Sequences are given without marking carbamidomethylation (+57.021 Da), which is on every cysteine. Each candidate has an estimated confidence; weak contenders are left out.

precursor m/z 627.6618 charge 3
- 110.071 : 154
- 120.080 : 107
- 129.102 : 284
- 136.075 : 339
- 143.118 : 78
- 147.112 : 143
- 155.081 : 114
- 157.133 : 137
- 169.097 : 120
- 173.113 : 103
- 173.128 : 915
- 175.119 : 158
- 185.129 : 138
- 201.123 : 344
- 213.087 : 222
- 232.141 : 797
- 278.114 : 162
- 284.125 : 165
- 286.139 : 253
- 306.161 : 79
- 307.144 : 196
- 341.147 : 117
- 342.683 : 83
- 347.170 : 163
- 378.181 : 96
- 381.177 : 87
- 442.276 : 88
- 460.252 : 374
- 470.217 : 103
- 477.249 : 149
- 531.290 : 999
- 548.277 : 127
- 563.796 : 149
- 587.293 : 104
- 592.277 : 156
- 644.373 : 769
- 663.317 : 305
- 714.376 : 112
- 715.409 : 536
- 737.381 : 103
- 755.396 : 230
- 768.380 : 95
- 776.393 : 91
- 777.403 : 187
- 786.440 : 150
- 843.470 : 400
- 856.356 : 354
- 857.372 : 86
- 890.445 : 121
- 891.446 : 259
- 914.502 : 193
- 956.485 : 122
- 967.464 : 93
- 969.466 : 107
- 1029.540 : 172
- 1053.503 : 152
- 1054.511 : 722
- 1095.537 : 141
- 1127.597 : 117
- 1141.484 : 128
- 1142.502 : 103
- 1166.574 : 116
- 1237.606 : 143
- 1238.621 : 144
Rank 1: VKEETPAPDAGAALALDGR (0.99)
Mods: none
Formula: C80H133N23O29
Calculated monoisotopic mass: 1879.9640 Da
Precursor mass error: -0.2 ppm
Bonds covered: 15 of 18
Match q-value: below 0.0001
Protein match: AP2 domain transcription factor AP2XII-4 (AP2XII4, A0A125YU40)
Location: 872-890
Species: Toxoplasma gondii
Peak annotations:
| m/z | ion |
|---|---|
| 175.119 | y(1) |
| 232.141 | y(2) |
| 347.170 | y(3) |
| 460.252 | y(4) |
| 531.290 | y(5) |
| 644.373 | y(6) |
| 715.409 | y(7) |
| 786.440 | y(8) |
| 843.470 | y(9) |
| 914.502 | y(10) |
| 1029.540 | y(11) |
| 563.796 | y(12)²⁺ |
| 891.446 | y(18)²⁺ |
| 587.293 | b(5) |
| 342.683 | b(6)²⁺ |
| 755.396 | b(7) |
| 967.464 | b(9) |
| 1095.537 | b(11) |
| 548.277 | b(11)²⁺ |
| 1166.574 | b(12) |
| 1237.606 | b(13) |
| 737.381 | b(7)-H2O |
| 157.133 | AL-CO internal |
| 169.097 | PA internal |
| 185.129 | AL internal |
| 213.087 | PD internal |
| 284.125 | APD internal |
| 286.139 | LDG internal |
| 341.147 | PDAG internal |
| 381.177 | PAPD internal |

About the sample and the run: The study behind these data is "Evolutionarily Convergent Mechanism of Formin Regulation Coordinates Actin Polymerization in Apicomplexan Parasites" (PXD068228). In terms of species, the sample is from Toxoplasma gondii ME49. The sample: strain: ME49; extract: in-gel tryptic digest. The protein sample was treated with trypsin for digestion. What were the spectra measured on? Orbitrap Eclipse.